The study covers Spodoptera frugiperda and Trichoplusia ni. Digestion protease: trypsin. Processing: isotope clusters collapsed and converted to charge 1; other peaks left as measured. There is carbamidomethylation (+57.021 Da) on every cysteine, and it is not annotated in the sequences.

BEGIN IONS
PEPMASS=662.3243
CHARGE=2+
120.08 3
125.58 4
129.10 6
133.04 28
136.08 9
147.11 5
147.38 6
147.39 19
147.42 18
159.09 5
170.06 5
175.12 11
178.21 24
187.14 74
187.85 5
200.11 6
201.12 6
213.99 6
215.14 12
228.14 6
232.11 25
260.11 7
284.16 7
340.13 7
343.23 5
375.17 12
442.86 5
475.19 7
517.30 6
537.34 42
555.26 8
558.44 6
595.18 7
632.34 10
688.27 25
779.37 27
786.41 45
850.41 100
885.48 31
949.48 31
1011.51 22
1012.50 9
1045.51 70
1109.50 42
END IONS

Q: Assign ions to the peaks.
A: 175.12 y1 | 517.30 y4 | 632.34 y5 | 779.37 y6 | 850.41 y7 | 949.48 y8 | 1109.50 y9 | 555.26 y9^2+ | 215.14 b2 | 375.17 b3 | 786.41 y7-64 | 885.48 y8-64 | 1045.51 y9-64 | 187.14 a2 | 232.11 int. CV-28 | 260.11 int. CV | 133.04 imm. C(cam)

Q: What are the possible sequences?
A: TLCVAM[Oxidation]DTLQR 99%

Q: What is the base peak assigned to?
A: At m/z 850.41: y7, corresponding to the last 7 residues (AMDTLQR), charge 1+.

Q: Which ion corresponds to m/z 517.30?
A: m/z 517.30 is labelled y4, which refers to the last 4 residues (TLQR), charge 1+.

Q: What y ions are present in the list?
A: y1, y4, y5, y6, y7, y8 and y9.

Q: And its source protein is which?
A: EIF-2-alpha kinase activator GCN1 (LOC113504678, A0A7E5WRW0, Trichoplusia ni), residues 403 to 413.